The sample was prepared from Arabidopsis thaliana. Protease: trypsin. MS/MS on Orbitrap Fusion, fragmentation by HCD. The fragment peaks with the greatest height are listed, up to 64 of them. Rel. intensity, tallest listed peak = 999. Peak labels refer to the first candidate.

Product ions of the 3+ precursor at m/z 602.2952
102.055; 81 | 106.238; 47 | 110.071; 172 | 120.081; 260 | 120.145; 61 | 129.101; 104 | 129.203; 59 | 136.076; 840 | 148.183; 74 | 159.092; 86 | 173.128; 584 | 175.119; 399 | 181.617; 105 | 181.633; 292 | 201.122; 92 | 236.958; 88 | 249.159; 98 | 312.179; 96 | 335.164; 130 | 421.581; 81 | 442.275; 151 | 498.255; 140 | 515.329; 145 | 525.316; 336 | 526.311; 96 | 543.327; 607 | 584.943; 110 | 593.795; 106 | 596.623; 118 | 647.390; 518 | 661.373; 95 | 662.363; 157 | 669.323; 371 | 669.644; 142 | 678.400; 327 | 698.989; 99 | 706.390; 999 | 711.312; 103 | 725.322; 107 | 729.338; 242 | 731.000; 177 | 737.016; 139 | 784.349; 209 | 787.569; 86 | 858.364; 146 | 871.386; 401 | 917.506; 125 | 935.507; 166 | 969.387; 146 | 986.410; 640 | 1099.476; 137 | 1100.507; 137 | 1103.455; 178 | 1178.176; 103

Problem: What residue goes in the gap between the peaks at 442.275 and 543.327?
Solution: Gap 101.052: threonine (T), residue mass 101.048.

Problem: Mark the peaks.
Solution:
175.119  y1
312.179  y2
498.255  y3
669.323  y5
335.164  y5(2+)
784.349  y6
871.386  y7
986.410  y8
442.275  b4
543.327  b5
706.390  b6
969.387  y8-NH3
525.316  b5-H2O
515.329  a5
596.623  p-NH3(3+)
110.071  imm H
136.076  imm Y
159.092  imm W

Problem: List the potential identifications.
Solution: RTALTYIDSDGNWHR
Probability correct: 0.99

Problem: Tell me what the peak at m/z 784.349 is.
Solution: That's y6 at m/z 784.349, in other words the last 6 residues (DGNWHR), charge 1+.